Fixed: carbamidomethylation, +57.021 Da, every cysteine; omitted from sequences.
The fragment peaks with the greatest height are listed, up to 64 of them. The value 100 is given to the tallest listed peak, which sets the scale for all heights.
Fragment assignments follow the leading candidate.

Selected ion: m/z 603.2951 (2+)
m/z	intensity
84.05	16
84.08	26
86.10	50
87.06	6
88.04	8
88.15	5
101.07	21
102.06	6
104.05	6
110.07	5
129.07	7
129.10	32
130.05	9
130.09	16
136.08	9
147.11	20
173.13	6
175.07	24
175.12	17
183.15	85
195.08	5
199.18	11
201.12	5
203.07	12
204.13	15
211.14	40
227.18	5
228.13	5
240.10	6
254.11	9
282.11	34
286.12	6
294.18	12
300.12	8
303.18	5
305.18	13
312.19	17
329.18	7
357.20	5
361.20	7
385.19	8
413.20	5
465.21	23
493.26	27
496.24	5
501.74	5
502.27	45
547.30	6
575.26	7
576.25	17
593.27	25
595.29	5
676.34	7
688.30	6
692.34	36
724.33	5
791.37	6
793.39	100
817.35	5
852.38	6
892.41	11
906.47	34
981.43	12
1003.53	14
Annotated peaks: y1 +K (147.11) | y2 +G (204.13) | y3 +T (305.18) | y4 +C (465.21) | y5 +Q (593.27) | y6 +V (692.34) | y7 +T (793.39) | y8 +L (906.47) | y9 +P (1003.53) | y9++ (502.27) | b2 +DS (203.07) | b3 +P (300.12) | b4 +L (413.20) | y1-H2O (129.10) | y1-NH3 (130.09) | y5-H2O (575.26) | y5-NH3 (576.25) | y9-H2O++ (493.26) | b3-H2O (282.11) | b5-H2O (496.24) | a1 (88.04) | a2 (175.07) | int TV-CO (173.13) | int PL-CO (183.15) | int TV (201.12) | int PL (211.14) | int VQ (228.13) | int PLT-H2O (294.18) | int PLT (312.19) | int TVQ (329.18) | immonium Q-NH3 (84.05) | immonium K-NH3 (84.08) | immonium L/I (86.10) | immonium Q (101.07)
What it could be:
1) DSPLTVQCTGK (99%)
Mods: only the fixed ones
Chemical formula: C49H84N14O19S
Share of listed intensity explained: 79%
Neutral mass: 1204.576 Da
Residues the ladder does not order: D1-S2

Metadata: Digestion: trypsin. Tandem mass spectra were obtained by HCD.